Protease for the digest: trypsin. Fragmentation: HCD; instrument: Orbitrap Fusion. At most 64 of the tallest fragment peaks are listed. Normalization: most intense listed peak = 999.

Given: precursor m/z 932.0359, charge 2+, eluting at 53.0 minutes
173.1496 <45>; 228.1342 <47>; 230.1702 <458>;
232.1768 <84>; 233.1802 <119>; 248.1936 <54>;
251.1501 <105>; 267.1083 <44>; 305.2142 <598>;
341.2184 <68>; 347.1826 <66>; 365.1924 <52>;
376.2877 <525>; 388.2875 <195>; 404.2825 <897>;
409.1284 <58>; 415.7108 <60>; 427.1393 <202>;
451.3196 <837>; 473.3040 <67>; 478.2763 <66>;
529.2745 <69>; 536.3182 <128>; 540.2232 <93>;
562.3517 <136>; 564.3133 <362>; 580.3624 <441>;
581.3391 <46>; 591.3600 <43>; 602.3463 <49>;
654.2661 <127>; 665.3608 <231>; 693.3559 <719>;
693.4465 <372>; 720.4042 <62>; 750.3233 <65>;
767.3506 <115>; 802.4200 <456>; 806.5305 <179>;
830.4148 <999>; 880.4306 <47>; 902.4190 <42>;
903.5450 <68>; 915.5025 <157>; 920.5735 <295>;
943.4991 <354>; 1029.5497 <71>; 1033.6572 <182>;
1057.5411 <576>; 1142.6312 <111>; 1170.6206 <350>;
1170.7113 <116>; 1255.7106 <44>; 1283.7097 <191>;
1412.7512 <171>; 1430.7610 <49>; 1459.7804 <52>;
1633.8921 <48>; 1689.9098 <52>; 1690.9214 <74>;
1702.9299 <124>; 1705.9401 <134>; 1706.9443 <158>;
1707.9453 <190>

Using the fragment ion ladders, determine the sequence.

The precursor's neutral mass is 1862.057 Da, given m/z 932.0359 and charge 2+.

y-ion series, C-terminus onward, starting at 19.018 (water plus a proton):
y1 451.3196: +432.3018 = K(+304.21)
y2 580.3624: +129.0428 = E
y3 693.4465: +113.0841 = L/I
y4 806.5305: +113.0840 = L/I
y5 920.5735: +114.0430 = N
y6 1033.6572: +113.0837 = L/I
y7 1170.7113: +137.0541 = H
y9 1459.7804: +289.0691 = a gap that fits C(+57.02) + E (order open)
Beyond the last y ion, up to the whole peptide (MH+): 403.28 = V with the terminal +304.21

The b-ion series, read from the N-terminus, with a start of 1.007 (one proton):
b1 404.2825: +403.2752 = V with the terminal +304.21
b2 564.3133: +160.0308 = C(+57.02)
b3 693.3559: +129.0426 = E
b4 830.4148: +137.0589 = H
b5 943.4991: +113.0843 = L/I
b6 1057.5411: +114.0420 = N
b7 1170.6206: +113.0795 = L/I
b8 1283.7097: +113.0891 = L/I
b9 1412.7512: +129.0415 = E
From the end of the b ladder to the whole peptide (MH+, less water): 432.30 = K(+304.21)

[+304.2071]-VC[+57.0215]EHLNLLEK[+304.2071], calculated mass 1862.058 Da, is the peptide that was matched. Note that the steps do not separate L from I.

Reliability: near certain
Ion assignments: 228.1342: int LN; 251.1501: int HL; 267.1083: int EH; 305.2142: whole tag; 341.2184: int LNL; 365.1924: int HLN; 376.2877: a1; 404.2825: b1; 409.1284: int C[+57.0215]EH-H2O; 427.1393: int C[+57.0215]EH; 451.3196: y1; 478.2763: int HLNL; 529.2745: b6++; 536.3182: a2; 540.2232: int C[+57.0215]EHL; 562.3517: y2-H2O; 564.3133: b2; 580.3624: y2; 665.3608: a3; 693.3559: b3; 693.4465: y3; 802.4200: a4; 806.5305: y4; 830.4148: b4; 903.5450: y5-NH3; 915.5025: a5; 920.5735: y5; 943.4991: b5; 1029.5497: a6; 1033.6572: y6; 1057.5411: b6; 1142.6312: a7; 1170.6206: b7; 1170.7113: y7; 1255.7106: a8; 1283.7097: b8; 1412.7512: b9; 1459.7804: y9